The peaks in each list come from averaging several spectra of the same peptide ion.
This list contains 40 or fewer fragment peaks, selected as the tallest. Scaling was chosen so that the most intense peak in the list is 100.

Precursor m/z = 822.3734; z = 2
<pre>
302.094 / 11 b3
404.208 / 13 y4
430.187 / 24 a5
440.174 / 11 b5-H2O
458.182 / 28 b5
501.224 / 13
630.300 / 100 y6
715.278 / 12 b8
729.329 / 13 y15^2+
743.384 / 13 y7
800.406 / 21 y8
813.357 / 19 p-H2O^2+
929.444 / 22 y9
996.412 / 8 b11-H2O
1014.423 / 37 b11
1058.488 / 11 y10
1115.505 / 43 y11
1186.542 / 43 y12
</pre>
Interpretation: GEDGVAGEEGLPEGEAK
Certainty: 99%
Runners-up: none
Mods: none; Bonds covered: 10 of 16; Order not fixed by the main ion series: G1-E2, G4-V5, P12-E13, G14-K17

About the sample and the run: The sample under study is from Zea mays. Precursor fragmentation: CID.